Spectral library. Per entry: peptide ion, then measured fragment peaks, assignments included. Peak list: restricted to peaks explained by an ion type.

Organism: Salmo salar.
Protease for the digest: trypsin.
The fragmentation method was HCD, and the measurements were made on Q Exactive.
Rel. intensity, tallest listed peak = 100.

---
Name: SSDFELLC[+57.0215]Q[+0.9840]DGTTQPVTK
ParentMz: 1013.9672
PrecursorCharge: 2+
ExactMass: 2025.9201
data:
  120.081: 32  # imm F
  129.102: 13  # y1-H2O
  130.086: 5  # y1-NH3
  147.076: 5  # a2
  147.113: 15  # y1
  157.061: 4  # b2-H2O
  169.134: 5  # int(PV-CO)
  175.073: 4  # b2
  197.129: 7  # int(PV)
  201.123: 6  # int(VT)
  230.114: 5  # int(TQ)
  230.151: 11  # y2-H2O
  235.107: 17  # int(DF-CO)
  248.161: 51  # y2
  249.124: 6  # int(FE-CO)
  263.103: 10  # int(DF)
  272.089: 21  # b3-H2O
  277.119: 30  # int(FE)
  280.164: 4  # int(PVT-H2O)
  290.099: 29  # b3
  298.177: 9  # int(PVT)
  347.229: 4  # y3
  350.137: 6  # int(SDF)
  390.202: 12  # int(FEL)
  392.145: 16  # int(DFE)
  409.171: 13  # a4
  426.269: 6  # y4-H2O
  437.165: 8  # b4
  444.282: 100  # y4
  479.177: 5  # int(SDFE)
  505.228: 12  # int(DFEL)
  548.197: 8  # b5-H2O
  554.329: 6  # y5-H2O
  555.314: 7  # y5-NH3
  566.212: 18  # b5
  661.282: 11  # b6-H2O
  673.380: 6  # y6
  679.291: 17  # b6
  831.457: 8  # y8
  946.477: 7  # y9
  1075.515: 11  # y10
  1235.562: 24  # y11
  1348.625: 11  # y12
Assignment confidence: 0.99

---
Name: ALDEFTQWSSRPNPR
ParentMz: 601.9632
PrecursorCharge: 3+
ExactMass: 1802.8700
data:
  101.071: 5  # imm Q
  112.087: 3  # imm R-NH3
  120.081: 26  # imm F
  157.133: 100  # a2
  158.092: 3  # y1-NH3
  159.092: 7  # imm W
  175.119: 11  # y1
  185.128: 30  # b2
  201.123: 4  # int(LD-CO)
  217.082: 6  # int(DE-CO)
  229.118: 5  # int(LD)
  230.113: 6  # int(TQ)
  231.113: 2  # int(FT-H2O)
  245.076: 17  # int(DE)
  249.123: 4  # int(FT)
  255.144: 3  # y2-NH3
  272.171: 5  # y2
  300.155: 12  # b3
  358.160: 2  # int(LDE)
  407.218: 7  # y7++
  483.269: 13  # y4
  500.262: 9  # y8++
  564.289: 8  # y9++
  614.811: 23  # y10++
  679.338: 3  # y11-H2O++
  679.833: 5  # y11-NH3++
  688.346: 34  # y11++
  743.864: 9  # y12-H2O++
  752.866: 24  # y12++
  796.406: 9  # y7-NH3
  801.372: 6  # y13-H2O++
  801.871: 8  # y13-NH3++
  810.380: 84  # y13++
  866.919: 4  # y14++
  982.485: 8  # y8-NH3
  1110.538: 3  # y9-NH3
Assignment confidence: 0.99

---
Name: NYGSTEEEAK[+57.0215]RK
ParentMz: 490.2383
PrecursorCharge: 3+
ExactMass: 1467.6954
data:
  102.055: 7  # imm E
  129.102: 44  # y1-H2O
  130.086: 13  # y1-NH3
  136.076: 82  # imm Y
  147.113: 37  # y1
  203.103: 6  # int(TE-CO)
  231.098: 8  # int(TE)
  250.119: 100  # a2
  261.087: 7  # b2-NH3
  278.113: 12  # b2
  280.187: 10  # y4++
  303.213: 10  # y2
  400.225: 6  # y6-H2O++
  409.231: 9  # y6++
  464.745: 12  # y7-H2O++
  473.751: 15  # y7++
  488.333: 8  # y3
  515.271: 8  # y8-H2O++
  524.277: 23  # y8++
  559.366: 15  # y4
  567.791: 32  # y9++
  587.295: 13  # y10-H2O++
  596.301: 68  # y10++
  677.828: 8  # y11++
  688.409: 17  # y5
  817.452: 21  # y6
  946.486: 7  # y7
Assignment confidence: 0.90